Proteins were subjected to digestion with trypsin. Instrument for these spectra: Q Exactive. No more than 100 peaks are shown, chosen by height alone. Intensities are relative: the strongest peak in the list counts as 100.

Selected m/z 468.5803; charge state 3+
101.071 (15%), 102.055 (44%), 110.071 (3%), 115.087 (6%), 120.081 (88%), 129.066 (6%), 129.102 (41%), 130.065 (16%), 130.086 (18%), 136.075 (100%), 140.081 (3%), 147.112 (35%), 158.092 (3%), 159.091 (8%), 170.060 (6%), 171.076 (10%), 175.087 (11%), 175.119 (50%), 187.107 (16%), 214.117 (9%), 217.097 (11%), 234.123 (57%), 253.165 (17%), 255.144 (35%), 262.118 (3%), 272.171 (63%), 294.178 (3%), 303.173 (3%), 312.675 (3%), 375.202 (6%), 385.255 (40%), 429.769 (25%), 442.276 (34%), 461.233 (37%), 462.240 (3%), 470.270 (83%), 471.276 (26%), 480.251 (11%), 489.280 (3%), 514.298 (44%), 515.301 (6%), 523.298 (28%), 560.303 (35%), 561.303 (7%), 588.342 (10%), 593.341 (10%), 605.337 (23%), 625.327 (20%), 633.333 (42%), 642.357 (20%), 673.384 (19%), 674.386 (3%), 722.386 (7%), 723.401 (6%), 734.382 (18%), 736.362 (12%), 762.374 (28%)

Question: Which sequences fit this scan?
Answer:
* LRAEYEQELPR: secure

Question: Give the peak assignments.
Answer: y1+ at 175.119 | y2+ at 272.171 | y3+ at 385.255 | y4+ at 514.298 | y5+ at 642.357 | b4+ at 470.270 | b5+ at 633.333 | b6+ at 762.374 | y1-NH3+ at 158.092 | y2-NH3+ at 255.144 | y5-NH3+ at 625.327 | y5-H2O++ at 312.675 | b2-NH3+ at 253.165 | a4+ at 442.276 | a5+ at 605.337 | a6+ at 734.382 | immonium Q at 101.071 | immonium E at 102.055 | immonium Y at 136.075 | b4+ 13C at 471.276 | y4+ 13C at 515.301

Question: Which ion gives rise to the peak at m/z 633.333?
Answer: Ion: b5+. m/z: 633.333. Corresponds to the first 5 residues (LRAEY), charge 1+.

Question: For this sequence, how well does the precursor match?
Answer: Theoretical m/z = 468.5808, thus error = -1.0 ppm.

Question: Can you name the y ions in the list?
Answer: y1, y2, y3, y4 and y5.

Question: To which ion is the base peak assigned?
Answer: The ion observed at m/z 136.075 is immonium Y. It represents the immonium ion of tyrosine.